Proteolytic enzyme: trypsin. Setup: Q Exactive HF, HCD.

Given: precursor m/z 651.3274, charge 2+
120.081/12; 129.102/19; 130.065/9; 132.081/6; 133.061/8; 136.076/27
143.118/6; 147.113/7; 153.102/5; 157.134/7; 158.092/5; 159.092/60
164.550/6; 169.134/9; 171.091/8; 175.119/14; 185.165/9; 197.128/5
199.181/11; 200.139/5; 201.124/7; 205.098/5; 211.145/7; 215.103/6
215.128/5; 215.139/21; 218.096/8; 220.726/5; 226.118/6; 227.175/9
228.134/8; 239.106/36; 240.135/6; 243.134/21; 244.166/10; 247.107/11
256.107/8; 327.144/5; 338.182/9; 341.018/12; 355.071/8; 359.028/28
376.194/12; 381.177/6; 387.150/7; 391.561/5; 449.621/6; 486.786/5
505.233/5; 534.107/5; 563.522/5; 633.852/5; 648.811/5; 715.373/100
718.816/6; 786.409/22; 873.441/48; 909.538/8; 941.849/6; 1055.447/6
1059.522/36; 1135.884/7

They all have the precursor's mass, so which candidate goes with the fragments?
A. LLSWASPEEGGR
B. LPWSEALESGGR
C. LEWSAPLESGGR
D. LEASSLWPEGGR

The answer is LEWSAPLESGGR, option C. A count of matched b and y ions gives 2 for A, 4 for B, 8 for C and 3 for D.

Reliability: 0.99
Fragment ions: 158.092 = y1-NH3, 159.092 = immonium W, 175.119 = y1, 211.145 = int(PL), 215.139 = a2, 243.134 = b2, 376.194 = y4, 505.233 = y5, 715.373 = y7, 786.409 = y8, 873.441 = y9, 1059.522 = y10